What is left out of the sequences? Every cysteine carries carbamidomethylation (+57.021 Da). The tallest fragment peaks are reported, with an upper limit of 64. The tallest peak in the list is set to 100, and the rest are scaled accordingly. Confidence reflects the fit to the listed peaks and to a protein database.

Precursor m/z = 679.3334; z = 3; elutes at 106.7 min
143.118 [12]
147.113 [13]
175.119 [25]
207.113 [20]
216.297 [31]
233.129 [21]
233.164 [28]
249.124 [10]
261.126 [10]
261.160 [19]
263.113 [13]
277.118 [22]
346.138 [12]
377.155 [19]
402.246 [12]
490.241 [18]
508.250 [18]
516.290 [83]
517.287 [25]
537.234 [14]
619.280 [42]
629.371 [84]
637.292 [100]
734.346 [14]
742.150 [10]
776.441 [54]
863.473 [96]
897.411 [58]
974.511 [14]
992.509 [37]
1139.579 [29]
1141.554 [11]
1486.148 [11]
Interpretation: [Acetyl]-THNLEPYFESFINNLR
Match probability: 90%
Precursor mass error: -0.8 ppm
Share of listed intensity explained: 82%
Backbone bonds with an ion: 11 of 15
Species: Homo sapiens
Observed mass: 2034.978 Da
Order taken from the database: T1-L4, N14-L15
Interpreted peaks:
  175.119 y1
  233.164 int FI-CO
  249.124 int FE-CO
  261.160 int FI
  263.113 b2-H2O
  277.118 int FE
  377.155 b3-H2O
  402.246 y3
  490.241 b4-H2O
  508.250 b4
  516.290 y4
  537.234 int EPYF
  619.280 b5-H2O
  629.371 y5
  637.292 b5
  734.346 b6
  776.441 y6
  863.473 y7
  897.411 b7
  974.511 y8-H2O
  992.509 y8
  1139.579 y9

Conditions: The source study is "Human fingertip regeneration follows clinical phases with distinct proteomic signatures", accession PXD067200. The material is from Homo sapiens. Experimental condition: material: wound fluid; clinical group: fingertip amputation wound; treatment: silicone finger cap. Peptides were generated by digestion with trypsin. Acquisition instrument: Q Exactive HF.